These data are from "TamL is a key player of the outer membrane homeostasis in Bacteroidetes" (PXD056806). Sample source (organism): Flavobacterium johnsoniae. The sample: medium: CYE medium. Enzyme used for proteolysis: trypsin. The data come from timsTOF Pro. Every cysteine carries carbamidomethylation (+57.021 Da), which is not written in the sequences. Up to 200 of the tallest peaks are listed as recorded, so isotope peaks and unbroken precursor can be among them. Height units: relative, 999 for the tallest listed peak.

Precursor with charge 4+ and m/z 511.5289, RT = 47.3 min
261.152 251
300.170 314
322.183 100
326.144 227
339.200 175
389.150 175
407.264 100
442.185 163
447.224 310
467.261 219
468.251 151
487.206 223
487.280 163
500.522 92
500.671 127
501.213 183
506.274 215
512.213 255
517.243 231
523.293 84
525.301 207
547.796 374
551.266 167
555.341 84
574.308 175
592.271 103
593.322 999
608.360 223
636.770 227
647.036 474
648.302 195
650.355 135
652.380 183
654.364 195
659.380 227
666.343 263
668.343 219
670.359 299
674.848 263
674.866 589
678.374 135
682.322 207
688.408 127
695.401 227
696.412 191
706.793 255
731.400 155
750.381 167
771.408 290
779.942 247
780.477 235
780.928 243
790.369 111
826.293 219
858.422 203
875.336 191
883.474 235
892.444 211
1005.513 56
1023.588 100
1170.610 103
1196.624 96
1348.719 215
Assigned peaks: y10++ at 593.322, y13-NH3++ at 771.408, y11-NH3++ at 666.343, y11++ at 674.848, y7 at 780.477, b7 at 695.401, b5-H2O at 467.261, internal PSAIH at 506.274, y11 at 1348.719, y6 at 652.380, y12++ at 731.400, b5-NH3 at 468.251, b7-NH3 at 678.374
First choice: SVGQLPIYYNQKPSAIHK
Conf.: good
Not ruled out: n/a
Mods: none; Elemental formula: C94H147N25O26; Precursor error: -4.1 ppm; Explained intensity: 26%; Bonds covered: 5 of 17; Taxon: Flavobacterium johnsoniae